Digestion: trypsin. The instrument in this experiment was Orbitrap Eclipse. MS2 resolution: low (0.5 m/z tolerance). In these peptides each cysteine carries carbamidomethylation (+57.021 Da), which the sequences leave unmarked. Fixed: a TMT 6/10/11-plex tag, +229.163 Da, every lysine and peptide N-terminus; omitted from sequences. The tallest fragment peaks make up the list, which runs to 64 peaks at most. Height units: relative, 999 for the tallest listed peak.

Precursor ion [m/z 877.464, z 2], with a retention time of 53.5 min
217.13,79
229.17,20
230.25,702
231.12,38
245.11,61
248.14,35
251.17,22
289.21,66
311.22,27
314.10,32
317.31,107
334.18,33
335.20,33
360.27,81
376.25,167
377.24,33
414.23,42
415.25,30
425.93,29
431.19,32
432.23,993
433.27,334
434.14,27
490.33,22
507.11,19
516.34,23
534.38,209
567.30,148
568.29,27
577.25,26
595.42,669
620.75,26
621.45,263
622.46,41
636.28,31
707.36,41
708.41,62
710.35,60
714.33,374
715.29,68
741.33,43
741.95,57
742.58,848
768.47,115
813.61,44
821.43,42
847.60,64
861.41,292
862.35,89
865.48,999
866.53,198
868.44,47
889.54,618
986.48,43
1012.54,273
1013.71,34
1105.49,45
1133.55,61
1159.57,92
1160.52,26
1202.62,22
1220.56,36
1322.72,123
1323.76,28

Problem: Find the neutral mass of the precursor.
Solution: 1752.913 Da, found by subtracting 1.00728 from the m/z and multiplying the difference by 2.

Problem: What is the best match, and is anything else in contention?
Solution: SDYFFPFSTGK - very strong

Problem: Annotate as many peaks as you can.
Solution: 865.48 -> y6+; 432.23 -> b2+; 742.58 -> b4+; 595.42 -> b3+; 889.54 -> b5+; 714.33 -> a4+; 861.41 -> a5+; 1012.54 -> y7+; 621.45 -> y4+; 534.38 -> y3+; 866.53 -> y6+ M+1; 376.25 -> y1+; 567.30 -> a3+; 1322.72 -> y9+; 768.47 -> y5+; 317.31 -> b1+; 1159.57 -> y8+; 289.21 -> a1+; 847.60 -> y6-H2O+; 1133.55 -> b7+; 868.44 -> prec-H2O++; 986.48 -> b6+; 414.23 -> b2-H2O+; 622.46 -> y4+ M+1; 1220.56 -> b8+; 1013.71 -> y7+ M+1; 377.24 -> y1+ M+1; 1323.76 -> y9+ M+1; 577.25 -> b3-H2O+; 1160.52 -> y8+ M+1; 516.34 -> y3-H2O+; 1202.62 -> b8-H2O+